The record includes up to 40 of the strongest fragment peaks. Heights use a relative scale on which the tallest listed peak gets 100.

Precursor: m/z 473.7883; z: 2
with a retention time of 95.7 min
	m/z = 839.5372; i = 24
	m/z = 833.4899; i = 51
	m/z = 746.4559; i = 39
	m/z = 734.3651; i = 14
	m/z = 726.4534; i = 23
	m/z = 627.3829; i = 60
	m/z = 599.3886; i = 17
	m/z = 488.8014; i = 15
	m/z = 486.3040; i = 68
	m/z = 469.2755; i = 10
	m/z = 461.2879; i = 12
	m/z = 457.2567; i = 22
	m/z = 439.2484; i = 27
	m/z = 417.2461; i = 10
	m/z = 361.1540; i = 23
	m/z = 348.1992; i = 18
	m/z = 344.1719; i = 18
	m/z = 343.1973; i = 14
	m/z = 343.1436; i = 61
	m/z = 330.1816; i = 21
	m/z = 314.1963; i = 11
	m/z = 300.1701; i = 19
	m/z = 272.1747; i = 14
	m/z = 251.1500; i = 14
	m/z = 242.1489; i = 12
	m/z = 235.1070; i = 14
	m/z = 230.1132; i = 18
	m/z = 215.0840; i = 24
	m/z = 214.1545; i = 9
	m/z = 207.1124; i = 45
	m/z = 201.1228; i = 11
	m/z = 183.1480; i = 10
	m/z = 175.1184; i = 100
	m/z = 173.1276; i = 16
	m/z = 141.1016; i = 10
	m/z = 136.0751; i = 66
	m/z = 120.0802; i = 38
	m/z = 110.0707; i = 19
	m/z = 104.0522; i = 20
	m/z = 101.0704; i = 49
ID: ISFLPLTR
Reliability: 99%
Modifications: none; Calculated monoisotopic mass: 945.5648 Da; Intensity explained: 36%; Bonds covered: 5 of 7; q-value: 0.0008; Source protein: Kinase suppressor of Ras 1 (KSR1, Q8IVT5); Protein's organism: Homo sapiens; Residues the ladder does not order: P5-T7
Peak assignments:
	m/z = 839.5372; i = 24; ion = unassigned
	m/z = 833.4899; i = 51; ion = y7
	m/z = 746.4559; i = 39; ion = y6
	m/z = 734.3651; i = 14; ion = unassigned
	m/z = 726.4534; i = 23; ion = unassigned
	m/z = 627.3829; i = 60; ion = unassigned
	m/z = 599.3886; i = 17; ion = y5
	m/z = 488.8014; i = 15; ion = unassigned
	m/z = 486.3040; i = 68; ion = y4
	m/z = 469.2755; i = 10; ion = y4-NH3
	m/z = 461.2879; i = 12; ion = unassigned
	m/z = 457.2567; i = 22; ion = unassigned
	m/z = 439.2484; i = 27; ion = unassigned
	m/z = 417.2461; i = 10; ion = y7²⁺
	m/z = 361.1540; i = 23; ion = unassigned
	m/z = 348.1992; i = 18; ion = unassigned
	m/z = 344.1719; i = 18; ion = unassigned
	m/z = 343.1973; i = 14; ion = unassigned
	m/z = 343.1436; i = 61; ion = unassigned
	m/z = 330.1816; i = 21; ion = b3-H2O
	m/z = 314.1963; i = 11; ion = unassigned
	m/z = 300.1701; i = 19; ion = unassigned
	m/z = 272.1747; i = 14; ion = unassigned
	m/z = 251.1500; i = 14; ion = unassigned
	m/z = 242.1489; i = 12; ion = unassigned
	m/z = 235.1070; i = 14; ion = unassigned
	m/z = 230.1132; i = 18; ion = unassigned
	m/z = 215.0840; i = 24; ion = unassigned
	m/z = 214.1545; i = 9; ion = unassigned
	m/z = 207.1124; i = 45; ion = unassigned
	m/z = 201.1228; i = 11; ion = b2
	m/z = 183.1480; i = 10; ion = unassigned
	m/z = 175.1184; i = 100; ion = y1
	m/z = 173.1276; i = 16; ion = a2
	m/z = 141.1016; i = 10; ion = unassigned
	m/z = 136.0751; i = 66; ion = unassigned
	m/z = 120.0802; i = 38; ion = imm F
	m/z = 110.0707; i = 19; ion = unassigned
	m/z = 104.0522; i = 20; ion = unassigned
	m/z = 101.0704; i = 49; ion = unassigned

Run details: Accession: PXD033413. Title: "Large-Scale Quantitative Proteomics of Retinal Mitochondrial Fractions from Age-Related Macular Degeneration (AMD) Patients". This sample is of Homo sapiens origin. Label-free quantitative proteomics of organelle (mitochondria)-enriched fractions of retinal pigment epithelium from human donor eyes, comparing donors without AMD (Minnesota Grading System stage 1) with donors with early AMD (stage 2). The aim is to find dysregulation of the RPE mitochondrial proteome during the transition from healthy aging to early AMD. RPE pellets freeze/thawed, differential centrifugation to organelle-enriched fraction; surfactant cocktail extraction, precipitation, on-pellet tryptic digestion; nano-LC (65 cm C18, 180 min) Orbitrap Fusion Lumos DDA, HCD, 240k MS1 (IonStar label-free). Protein cleavage by trypsin. Analysis was carried out on Orbitrap Fusion Lumos.